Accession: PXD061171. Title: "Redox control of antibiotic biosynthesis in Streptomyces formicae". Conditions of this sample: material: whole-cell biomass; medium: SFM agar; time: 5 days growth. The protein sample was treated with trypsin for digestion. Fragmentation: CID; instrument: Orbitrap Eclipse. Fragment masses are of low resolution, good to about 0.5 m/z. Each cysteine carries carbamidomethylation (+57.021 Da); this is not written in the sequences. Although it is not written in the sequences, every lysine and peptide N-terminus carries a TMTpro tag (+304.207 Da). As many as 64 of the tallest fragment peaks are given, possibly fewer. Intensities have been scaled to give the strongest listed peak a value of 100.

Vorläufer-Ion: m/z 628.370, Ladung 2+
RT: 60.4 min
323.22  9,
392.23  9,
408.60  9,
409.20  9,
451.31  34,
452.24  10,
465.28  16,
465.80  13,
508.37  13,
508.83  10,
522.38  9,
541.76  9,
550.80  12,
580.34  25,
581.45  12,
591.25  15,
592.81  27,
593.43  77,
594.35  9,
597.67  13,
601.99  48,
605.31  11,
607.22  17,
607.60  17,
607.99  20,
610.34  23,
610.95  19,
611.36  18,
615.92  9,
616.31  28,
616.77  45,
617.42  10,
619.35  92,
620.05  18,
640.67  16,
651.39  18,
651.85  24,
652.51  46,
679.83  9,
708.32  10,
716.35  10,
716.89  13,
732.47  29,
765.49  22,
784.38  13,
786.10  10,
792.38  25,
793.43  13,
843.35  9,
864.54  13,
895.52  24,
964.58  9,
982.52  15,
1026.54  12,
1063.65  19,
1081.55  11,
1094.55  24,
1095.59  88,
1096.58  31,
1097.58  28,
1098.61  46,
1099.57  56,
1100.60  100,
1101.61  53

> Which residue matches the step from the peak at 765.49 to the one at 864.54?
Delta = 99.05; match: valine (V) (residue mass 99.07).

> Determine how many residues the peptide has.
8 amino acid residues.

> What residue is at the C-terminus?
Arginine, i.e. R.

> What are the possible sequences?
SVQLYSVR
Estimated confidence: firm

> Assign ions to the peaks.
b1 392.23; a3 591.25; b4 732.47; y6 765.49; y7 864.54; b5 895.52; b6-H2O 964.58; b6 982.52; b7-H2O 1063.65; b7 1081.55

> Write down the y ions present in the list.
y6 and y7.

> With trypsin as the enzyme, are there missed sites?
None were missed.

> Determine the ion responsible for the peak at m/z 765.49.
Ion y6 is the peak at m/z 765.49: the last 6 residues (QLYSVR), charge 1+.

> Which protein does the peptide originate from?
Xylose isomerase domain protein TIM barrel (KY5_0819, A0A291Q2X0), residues 6 to 13.